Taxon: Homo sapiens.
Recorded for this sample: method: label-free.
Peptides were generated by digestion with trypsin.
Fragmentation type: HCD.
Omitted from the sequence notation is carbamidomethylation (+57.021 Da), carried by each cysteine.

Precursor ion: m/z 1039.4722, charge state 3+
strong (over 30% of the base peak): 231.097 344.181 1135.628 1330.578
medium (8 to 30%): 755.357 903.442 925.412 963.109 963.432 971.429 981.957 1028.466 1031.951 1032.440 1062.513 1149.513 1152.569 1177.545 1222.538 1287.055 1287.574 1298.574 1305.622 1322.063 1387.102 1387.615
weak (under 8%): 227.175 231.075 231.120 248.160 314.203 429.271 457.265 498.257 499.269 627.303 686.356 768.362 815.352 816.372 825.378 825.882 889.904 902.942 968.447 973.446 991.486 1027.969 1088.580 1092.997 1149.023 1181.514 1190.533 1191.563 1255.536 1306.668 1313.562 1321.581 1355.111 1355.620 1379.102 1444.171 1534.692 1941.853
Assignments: y2 = 248.160; y4 = 498.257; y5 = 627.303; y6 = 755.357; y8 = 991.486; y9 = 1062.513; y10 = 1177.545; y11 = 1305.622; y13 = 1534.692; y14^2+ = 825.378; y15^2+ = 889.904; y16 = 1941.853; y16^2+ = 971.429; y17^2+ = 1027.969; y19^2+ = 1149.023; y20^2+ = 1222.538; y21^2+ = 1287.055; y22^2+ = 1330.578; y23^2+ = 1387.102; b2 = 231.097; b3 = 344.181; b4 = 457.265; b20^2+ = 1181.514; y14-H2O^2+ = 816.372; y20-CH4SO^2+ = 1190.533; y22-CH4SO^2+ = 1298.574; y22-NH3^2+ = 1322.063; y23-CH4SO^2+ = 1355.111; b11-NH3 = 1321.581; a4 = 429.271; II internal = 227.175; y14^2+ isotope = 825.882; y17^2+ isotope = 1028.466; y23-CH4SO^2+ isotope = 1355.620; y23^2+ isotope = 1387.615
First choice: TEIISEM[Oxidation]NQIYEDNDKDAHVQESYTK
Probability: 0.99
Next best: none found
Molecular formula: C131H202N34O52S
Calculated mass: 3115.3928 Da
Mass error: +0.6 ppm
Bonds covered: 19 of 25
Protein match: Shugoshin 2 (SGO2, Q562F6)
Species: Homo sapiens
Measured neutral mass: 3115.395 Da
Residues the ladder does not order: T1-E2, N8-Q9, N14-D15, H19-V20, S23-Y24, T25-K26